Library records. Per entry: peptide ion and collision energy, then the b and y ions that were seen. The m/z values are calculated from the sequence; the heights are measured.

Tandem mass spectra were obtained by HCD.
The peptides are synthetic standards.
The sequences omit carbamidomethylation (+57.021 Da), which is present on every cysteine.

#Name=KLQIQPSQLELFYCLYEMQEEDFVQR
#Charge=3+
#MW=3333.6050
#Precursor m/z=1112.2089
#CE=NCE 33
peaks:
- 175.12: 660 y1
- 242.19: 52 b2
- 303.18: 613 y2
- 370.24: 130 b3
- 398.24: 67 b7²⁺
- 402.25: 424 y3
- 462.27: 35 b8²⁺
- 483.33: 302 b4
- 518.81: 96 b9²⁺
- 549.31: 999 y4
- 583.33: 209 b10²⁺
- 611.39: 575 b5
- 639.87: 92 b11²⁺
- 664.34: 514 y5
- 713.41: 33 b12²⁺
- 793.38: 516 y6
- 794.94: 39 b13²⁺
- 922.43: 701 y7
- 1036.61: 108 b9
- 1050.49: 569 y8
- 1165.66: 353 b10
- 1181.53: 635 y9
- 1278.74: 282 b11
- 1310.57: 480 y10
- 1425.81: 116 b12
- 1473.63: 422 y11
- 1586.72: 86 y12
- 1746.75: 61 y13

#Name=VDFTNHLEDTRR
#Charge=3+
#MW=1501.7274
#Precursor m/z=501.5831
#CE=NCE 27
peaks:
- 175.12: 28 y1
- 215.10: 134 b2
- 216.64: 223 y3²⁺
- 274.15: 12 y4²⁺
- 338.67: 5 y5²⁺
- 362.17: 11 b3
- 395.21: 15 y6²⁺
- 432.27: 27 y3
- 463.22: 9 b4
- 463.74: 46 y7²⁺
- 520.77: 111 y8²⁺
- 547.29: 9 y4
- 571.29: 279 y9²⁺
- 577.26: 3 b5
- 644.82: 860 y10²⁺
- 664.82: 4 b11²⁺
- 676.34: 6 y5
- 702.34: 999 y11²⁺
- 714.32: 7 b6
- 789.42: 5 y6
- 827.40: 4 b7
- 956.45: 3 b8
- 1071.47: 32 b9

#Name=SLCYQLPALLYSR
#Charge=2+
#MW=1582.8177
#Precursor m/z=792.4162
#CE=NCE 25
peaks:
- 175.12: 9 y1
- 201.12: 43 b2
- 262.15: 49 y2
- 361.15: 208 b3
- 410.24: 4 y7²⁺
- 425.21: 99 y3
- 466.78: 1 y8²⁺
- 524.22: 45 b4
- 530.81: 2 y9²⁺
- 538.30: 75 y4
- 612.34: 5 y10²⁺
- 651.38: 26 y5
- 652.28: 86 b5
- 692.36: 118 y11²⁺
- 722.42: 22 y6
- 748.90: 5 y12²⁺
- 765.36: 142 b6
- 819.47: 999 y7
- 862.41: 3 b7
- 932.56: 290 y8
- 933.45: 9 b8
- 1046.53: 17 b9
- 1060.61: 207 y9
- 1159.62: 15 b10
- 1223.68: 176 y10
- 1322.68: 5 b11
- 1383.71: 38 y11
- 1409.71: 1 b12